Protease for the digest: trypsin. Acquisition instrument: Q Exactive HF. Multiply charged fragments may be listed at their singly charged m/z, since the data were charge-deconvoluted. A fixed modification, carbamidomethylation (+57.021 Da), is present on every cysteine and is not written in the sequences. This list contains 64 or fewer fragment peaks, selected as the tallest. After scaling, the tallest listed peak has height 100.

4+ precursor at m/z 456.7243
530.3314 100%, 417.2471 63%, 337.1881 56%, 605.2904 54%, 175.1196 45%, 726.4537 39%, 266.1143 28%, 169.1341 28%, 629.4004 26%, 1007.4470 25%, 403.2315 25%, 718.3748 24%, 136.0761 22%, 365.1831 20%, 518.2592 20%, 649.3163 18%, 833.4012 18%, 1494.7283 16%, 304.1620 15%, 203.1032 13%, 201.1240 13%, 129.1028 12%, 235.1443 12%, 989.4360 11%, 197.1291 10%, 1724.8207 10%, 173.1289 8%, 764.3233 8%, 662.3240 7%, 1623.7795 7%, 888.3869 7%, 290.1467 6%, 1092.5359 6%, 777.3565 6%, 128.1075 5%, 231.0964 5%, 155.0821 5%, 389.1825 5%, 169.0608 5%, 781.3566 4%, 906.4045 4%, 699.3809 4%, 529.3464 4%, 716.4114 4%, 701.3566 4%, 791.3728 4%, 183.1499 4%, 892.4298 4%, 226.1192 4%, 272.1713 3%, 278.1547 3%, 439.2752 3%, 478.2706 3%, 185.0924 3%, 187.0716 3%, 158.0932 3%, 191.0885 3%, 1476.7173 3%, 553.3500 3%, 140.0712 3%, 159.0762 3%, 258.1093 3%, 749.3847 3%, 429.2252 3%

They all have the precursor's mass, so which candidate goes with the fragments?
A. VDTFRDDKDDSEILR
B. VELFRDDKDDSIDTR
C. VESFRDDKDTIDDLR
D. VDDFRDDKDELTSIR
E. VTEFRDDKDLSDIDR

Answer: E, VTEFRDDKDLSDIDR. Looking at matched b and y ions, we get 3 for A, 2 for B, 4 for C, 3 for D and 11 for E.

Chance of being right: 99%
Annotated peaks: 605.2904 y_5+, 175.1196 y_1+, 403.2315 y_3+, 718.3748 y_6+, 518.2592 y_4+, 833.4012 y_7+, 1494.7283 y_12+, 201.1240 b_2+, 1724.8207 y_14+, 173.1289 a_2+, 1623.7795 y_13+, 290.1467 y_2+, 158.0932 y_1-NH3+, 1476.7173 y_12-H2O+